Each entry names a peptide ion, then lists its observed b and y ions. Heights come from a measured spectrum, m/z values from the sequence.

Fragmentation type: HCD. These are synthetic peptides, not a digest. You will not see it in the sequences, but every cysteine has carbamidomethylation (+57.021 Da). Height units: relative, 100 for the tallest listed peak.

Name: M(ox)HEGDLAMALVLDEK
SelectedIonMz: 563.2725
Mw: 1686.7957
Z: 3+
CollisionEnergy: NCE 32
mass: [770.314, 603.335, 787.456, 716.419, 504.266, 699.277, 391.182, 972.391, 276.155, 901.354, 918.496, 586.193, 147.113, 385.661, 285.102, 486.699, 451.181, 414.144, 1085.475, 350.142]
I: [100, 73, 62, 54, 52, 50, 34, 32, 29, 27, 25, 24, 15, 9, 8, 8, 7, 6, 6, 3]
ann: ["b7", "y5", "y7", "y6", "y4", "b6", "y3", "b9", "y2", "b8", "y8", "b5", "y1", "b7(2+)", "b2", "b9(2+)", "b8(2+)", "b3", "b10", "b6(2+)"]

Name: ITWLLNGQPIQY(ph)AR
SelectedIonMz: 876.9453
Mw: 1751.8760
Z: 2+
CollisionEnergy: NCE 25
mass: [827.381, 1126.504, 1012.461, 1239.588, 514.302, 401.218, 769.879, 617.244, 627.386, 1352.672, 175.119, 489.186, 676.840, 246.156]
I: [100, 68, 52, 47, 30, 25, 18, 13, 12, 7, 6, 6, 6, 4]
ann: ["y6", "y9", "y8", "y10", "b4", "b3", "y12(2+)", "y4", "b5", "y11", "y1", "y3", "y11(2+)", "y2"]

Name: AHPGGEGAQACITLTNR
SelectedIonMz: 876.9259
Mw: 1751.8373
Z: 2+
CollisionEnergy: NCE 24
mass: [772.878, 209.103, 1544.749, 1204.610, 549.242, 604.341, 841.407, 948.493, 1076.552]
I: [100, 13, 9, 3, 2, 2, 2, 2, 2]
ann: ["y15(2+)", "b2", "y15", "y11", "b6", "y5", "y16(2+)", "y8", "y9"]

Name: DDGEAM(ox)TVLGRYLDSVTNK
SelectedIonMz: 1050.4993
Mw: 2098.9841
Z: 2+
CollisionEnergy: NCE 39
mass: [261.156, 362.203, 231.061, 288.083, 147.113, 417.125, 548.304, 1152.601, 488.162, 1265.685, 461.272, 939.478, 663.331]
I: [100, 93, 66, 66, 56, 41, 26, 26, 19, 19, 10, 9, 7]
ann: ["y2", "y3", "b2", "b3", "y1", "b4", "y5", "y10", "b5", "y11", "y4", "y8", "y6"]

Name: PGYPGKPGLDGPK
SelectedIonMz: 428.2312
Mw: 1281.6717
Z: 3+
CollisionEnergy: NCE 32
mass: [683.372, 155.081, 483.274, 342.190, 301.187, 586.320, 318.145, 868.489, 472.219, 965.541, 147.113, 244.166, 416.214, 529.298, 406.237, 415.198, 593.317, 600.314, 564.806, 811.467, 434.748, 520.264, 349.187, 491.753]
I: [100, 50, 49, 47, 44, 34, 28, 12, 10, 9, 7, 7, 7, 5, 4, 4, 4, 4, 3, 3, 2, 2, 1, 1]
ann: ["y7", "b2", "y10(2+)", "y7(2+)", "y3", "y6", "b3", "y9", "b5", "y10", "y1", "y2", "y4", "y5", "y8(2+)", "b4", "y12(2+)", "b6", "y11(2+)", "y8", "y9(2+)", "b11(2+)", "b7(2+)", "b10(2+)"]

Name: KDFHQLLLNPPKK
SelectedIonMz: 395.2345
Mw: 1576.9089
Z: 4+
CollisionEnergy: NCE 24
mass: [469.313, 441.745, 235.160, 483.945, 498.287, 372.261, 385.203, 528.257, 583.356, 328.661, 405.266, 461.808, 555.309, 264.632, 696.440, 445.603, 348.724, 350.894, 882.483, 292.182, 525.837, 769.399, 147.113, 809.524, 656.315, 275.208, 244.129, 270.513, 396.580, 477.942, 308.208, 995.567]
I: [100, 82, 61, 47, 45, 43, 37, 28, 27, 26, 26, 20, 20, 17, 14, 13, 9, 9, 8, 7, 7, 7, 5, 5, 4, 3, 2, 2, 2, 2, 1, 1]
ann: ["y4", "b7(2+)", "y4(2+)", "y12(3+)", "b8(2+)", "y3", "b6(2+)", "b4", "y5", "b5(2+)", "y7(2+)", "y8(2+)", "b9(2+)", "b4(2+)", "y6", "y11(3+)", "y6(2+)", "y9(3+)", "b7", "y5(2+)", "y9(2+)", "b6", "y1", "y7", "b5", "y2", "b2", "y7(3+)", "y10(3+)", "b12(3+)", "y8(3+)", "b8"]

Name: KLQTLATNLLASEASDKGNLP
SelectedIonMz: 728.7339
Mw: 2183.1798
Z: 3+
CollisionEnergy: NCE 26
mass: [116.071, 978.523, 1035.066, 983.588, 492.298, 584.377, 870.504, 801.410, 1096.672, 548.840, 1017.485, 1167.710, 229.155, 730.373, 921.502, 1088.522, 930.453, 756.461, 435.756, 643.341, 655.414, 692.396, 242.186, 370.245, 714.870]
I: [100, 93, 61, 28, 26, 21, 21, 18, 18, 14, 14, 14, 12, 11, 11, 11, 9, 7, 5, 5, 5, 5, 4, 4, 4]
ann: ["y1", "b19(2+)", "b20(2+)", "b9", "b9(2+)", "b5", "b8", "y8", "b10", "b10(2+)", "y10", "b11", "y2", "y7", "b18(2+)", "y11", "y9", "b7", "b8(2+)", "y6", "b6", "b13(2+)", "b2", "b3", "y14(2+)"]

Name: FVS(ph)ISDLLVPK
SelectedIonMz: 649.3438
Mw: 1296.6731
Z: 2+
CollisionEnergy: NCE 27
mass: [244.166, 1051.543, 771.461, 247.144, 343.234, 414.142, 147.113, 884.545, 456.318, 684.429, 569.402, 575.810, 1054.522, 955.454]
I: [100, 54, 49, 33, 21, 15, 12, 11, 7, 6, 5, 5, 5, 3]
ann: ["y2", "y9", "y7", "b2", "y3", "b3", "y1", "y8", "y4", "y6", "y5", "y10(2+)", "b9", "b8"]

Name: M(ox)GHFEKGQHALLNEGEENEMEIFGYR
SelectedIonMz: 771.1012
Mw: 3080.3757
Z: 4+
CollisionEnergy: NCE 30
mass: [542.272, 784.399, 655.356, 915.439, 395.204, 897.915, 833.394, 740.362, 722.988, 683.340, 804.883, 962.436, 175.119, 626.798, 1019.458, 1083.979, 1158.525, 570.256, 717.665, 342.123, 338.182, 534.738, 598.946, 760.351, 1287.567, 271.640, 536.924]
I: [100, 82, 71, 71, 57, 41, 35, 27, 24, 22, 22, 22, 20, 18, 18, 18, 18, 16, 14, 10, 6, 4, 4, 4, 4, 2, 2]
ann: ["y4", "y6", "y5", "y7", "y3", "b16(2+)", "b15(2+)", "b13(2+)", "b19(3+)", "b12(2+)", "b14(2+)", "b17(2+)", "y1", "b11(2+)", "b18(2+)", "b19(2+)", "y9", "b10(2+)", "y18(3+)", "b3", "y2", "b9(2+)", "b16(3+)", "y19(3+)", "y10", "y4(2+)", "b14(3+)"]

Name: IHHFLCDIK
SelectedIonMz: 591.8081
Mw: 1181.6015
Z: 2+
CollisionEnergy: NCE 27
mass: [932.466, 251.150, 535.266, 260.197, 466.737, 795.407, 923.419, 388.209, 147.113, 648.339, 462.213, 1036.503, 375.224]
I: [100, 65, 58, 34, 28, 28, 28, 19, 15, 12, 9, 7, 2]
ann: ["y7", "b2", "y8(2+)", "y2", "y7(2+)", "y6", "b7", "b3", "y1", "y5", "b7(2+)", "b8", "y3"]

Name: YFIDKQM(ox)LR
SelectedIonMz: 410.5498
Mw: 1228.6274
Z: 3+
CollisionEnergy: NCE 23
mass: [460.255, 533.789, 403.713, 311.139, 346.200, 563.297, 806.419, 691.392, 435.238, 175.119]
I: [100, 61, 23, 11, 10, 7, 6, 3, 2, 1]
ann: ["y7(2+)", "y8(2+)", "y6(2+)", "b2", "y5(2+)", "y4", "y6", "y5", "y3", "y1"]

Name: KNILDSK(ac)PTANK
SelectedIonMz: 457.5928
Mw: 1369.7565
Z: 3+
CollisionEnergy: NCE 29
mass: [530.293, 265.650, 584.340, 433.241, 332.193, 261.156, 469.313, 356.229, 147.113, 243.145, 841.478, 350.703, 700.399]
I: [100, 28, 18, 14, 12, 11, 8, 7, 6, 5, 4, 2, 1]
ann: ["y5", "y5(2+)", "b5", "y4", "y3", "y2", "b4", "b3", "y1", "b2", "b7", "y6(2+)", "y6"]

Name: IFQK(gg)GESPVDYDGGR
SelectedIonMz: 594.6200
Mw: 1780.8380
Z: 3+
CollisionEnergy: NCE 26
mass: [682.279, 439.704, 878.400, 697.321, 567.252, 761.350, 781.348, 834.884, 483.220, 904.452, 261.160, 289.162, 404.189, 1151.496, 389.218, 817.420, 452.730]
I: [100, 56, 41, 37, 34, 32, 28, 28, 25, 25, 23, 21, 17, 14, 10, 8, 7]
ann: ["y6", "y8(2+)", "y8", "y12(2+)", "y5", "y13(2+)", "y7", "y14(2+)", "y9(2+)", "b7", "b2", "y3", "y4", "y11", "b3", "b6", "b7(2+)"]